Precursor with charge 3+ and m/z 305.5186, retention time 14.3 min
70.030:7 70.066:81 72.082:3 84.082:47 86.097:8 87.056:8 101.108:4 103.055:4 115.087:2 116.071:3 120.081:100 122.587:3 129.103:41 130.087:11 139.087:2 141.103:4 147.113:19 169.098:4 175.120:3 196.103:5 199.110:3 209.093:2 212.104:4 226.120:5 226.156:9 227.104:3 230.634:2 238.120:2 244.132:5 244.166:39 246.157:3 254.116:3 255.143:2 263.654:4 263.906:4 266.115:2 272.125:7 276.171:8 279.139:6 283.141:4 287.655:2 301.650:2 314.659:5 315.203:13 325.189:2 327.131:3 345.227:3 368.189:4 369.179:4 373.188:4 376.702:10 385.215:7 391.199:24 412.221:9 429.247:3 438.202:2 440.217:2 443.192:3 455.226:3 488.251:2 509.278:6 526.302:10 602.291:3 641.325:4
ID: KFLPNAPK (confidence 0.99)
Modifications: none | Calculated monoisotopic mass: 913.5385 Da | Precursor mass error: -5.0 ppm | Intensity explained: 75% | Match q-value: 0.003 | Organism: Homo sapiens | Precursor neutral mass: 913.534 Da | Residues whose order the peaks leave open: K1-F2
What each peak is:
70.030 7 none
70.066 81 P immonium
72.082 3 none
84.082 47 K-NH3 immonium
86.097 8 L/I immonium
87.056 8 N immonium
101.108 4 a1
103.055 4 none
115.087 2 none
116.071 3 none
120.081 100 F immonium
122.587 3 y2²⁺
129.103 41 y1-H2O
130.087 11 y1-NH3
139.087 2 none
141.103 4 internal AP-CO
147.113 19 y1
169.098 4 internal AP
175.120 3 none
196.103 5 none
199.110 3 none
209.093 2 none
212.104 4 internal PN
226.120 5 none
226.156 9 y2-H2O
227.104 3 none
230.634 2 none
238.120 2 none
244.132 5 none
244.166 39 y2
246.157 3 none
254.116 3 none
255.143 2 y5-NH3²⁺
263.654 4 y5²⁺
263.906 4 none
266.115 2 none
272.125 7 none
276.171 8 b2
279.139 6 none
283.141 4 internal PNA
287.655 2 none
301.650 2 none
314.659 5 none
315.203 13 y3
325.189 2 internal LPN
327.131 3 none
345.227 3 none
368.189 4 none
369.179 4 none
373.188 4 none
376.702 10 none
385.215 7 y7-NH3²⁺
391.199 24 none
412.221 9 y4-NH3
429.247 3 y4
438.202 2 none
440.217 2 none
443.192 3 none
455.226 3 none
488.251 2 none
509.278 6 y5-NH3
526.302 10 y5
602.291 3 none
641.325 4 none

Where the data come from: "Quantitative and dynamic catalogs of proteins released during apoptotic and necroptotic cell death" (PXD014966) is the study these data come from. Sample species: Homo sapiens. Sample details: treatment: vehicle (DMSO); time: 7 h; method: label-free. The enzyme used for digestion was trypsin. Ion dissociation was performed by HCD.